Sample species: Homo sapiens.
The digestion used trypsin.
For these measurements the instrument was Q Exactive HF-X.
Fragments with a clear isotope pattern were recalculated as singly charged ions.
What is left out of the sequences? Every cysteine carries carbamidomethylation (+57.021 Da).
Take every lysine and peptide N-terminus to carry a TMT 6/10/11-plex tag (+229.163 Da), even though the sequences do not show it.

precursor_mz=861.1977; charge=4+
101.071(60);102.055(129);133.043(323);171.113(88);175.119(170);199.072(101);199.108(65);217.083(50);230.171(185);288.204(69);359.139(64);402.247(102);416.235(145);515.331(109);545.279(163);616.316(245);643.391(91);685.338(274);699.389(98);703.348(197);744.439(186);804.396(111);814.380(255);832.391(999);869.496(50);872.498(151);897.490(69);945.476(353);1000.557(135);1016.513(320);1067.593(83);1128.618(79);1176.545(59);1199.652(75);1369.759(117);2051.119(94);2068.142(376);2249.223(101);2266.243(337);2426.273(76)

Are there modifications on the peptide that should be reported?
No, none to report.

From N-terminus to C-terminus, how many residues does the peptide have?
A total of 27 residues.

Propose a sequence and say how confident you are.
ADEASELACPTPKEDGLAQQQTQLNLR
Estimated confidence: 0.99

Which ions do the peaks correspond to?
- y_1, 175.119
- y_2, 288.204
- y_3, 402.247
- y_4, 515.331
- y_5, 643.391
- y_6, 744.439
- y_7, 872.498
- y_8, 1000.557
- y_9, 1128.618
- y_10, 1199.652
- y_12, 1369.759
- y_16, 2068.142
- y_18, 2266.243
- y_19, 2426.273
- b_2, 416.235
- b_3, 545.279
- b_4, 616.316
- b_5, 703.348
- b_6, 832.391
- b_7, 945.476
- b_8, 1016.513
- b_9, 1176.545
- y_16-NH3, 2051.119
- y_18-NH3, 2249.223
- b_5-H2O, 685.338
- b_6-H2O, 814.380
- a_6, 804.396
- int(GL), 171.113
- int(SE-H2O), 199.072
- int(PT), 199.108
- int(SE), 217.083
- int(CPT), 359.139
- int(PKED), 699.389
- int(PKEDGL), 869.496
- int(PTPKED), 897.490
- imm(Q), 101.071
- imm(E), 102.055
- imm(C(cam)), 133.043
- tag ion, 230.171

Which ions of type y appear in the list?
y1, y2, y3, y4, y5, y6, y7, y8, y9, y10, y12, y16, y18 and y19.